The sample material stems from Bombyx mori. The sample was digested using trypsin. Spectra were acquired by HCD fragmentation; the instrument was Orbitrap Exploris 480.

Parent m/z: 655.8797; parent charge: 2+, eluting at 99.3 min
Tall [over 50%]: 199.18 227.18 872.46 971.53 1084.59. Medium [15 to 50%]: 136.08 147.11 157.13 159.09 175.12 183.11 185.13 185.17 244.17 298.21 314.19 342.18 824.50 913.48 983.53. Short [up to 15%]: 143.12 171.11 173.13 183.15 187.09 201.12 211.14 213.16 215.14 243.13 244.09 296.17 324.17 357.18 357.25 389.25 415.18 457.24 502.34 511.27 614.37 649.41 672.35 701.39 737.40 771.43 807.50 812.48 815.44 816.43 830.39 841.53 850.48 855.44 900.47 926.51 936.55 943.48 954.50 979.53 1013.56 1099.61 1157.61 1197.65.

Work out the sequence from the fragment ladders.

The precursor's neutral mass is 1309.745 Da, given m/z 655.8797 and charge 2+.

y ladder as read from the C-terminus, with water plus a proton (19.018) as the base:
y1 175.12: +156.10 = R
y3 389.25: +214.13 = a gap that fits L/I + T (order open)
y4 502.34: +113.09 = L/I
y5 649.41: +147.07 = F
y6 812.48: +163.07 = Y
y7 926.51: +114.03 = N
y8 983.53: +57.02 = G
y9 1084.59: +101.06 = T
From the final y ion to the full peptide (MH+): 226.16 = perhaps L/I + L/I

So far the sequence reads [226.16 Da]TGNYFL[214.13 Da]R, with masses in place of the unread parts. Each L may be isoleucine.

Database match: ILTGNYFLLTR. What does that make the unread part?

226.16 = IL (calculated 226.168)
214.13 = LT (calculated 214.132)
The whole peptide comes to 1309.739 Da, against 1309.745 measured.

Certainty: 0.99
Marked peaks: immonium Y at 136.08, y1+ at 175.12, a2+ at 199.18, b2+ at 227.18, y3+ at 389.25, y4+ at 502.34, y5+ at 649.41, y6+ at 812.48, y7+ at 926.51, y8+ at 983.53, y9+ at 1084.59, y10+ at 1197.65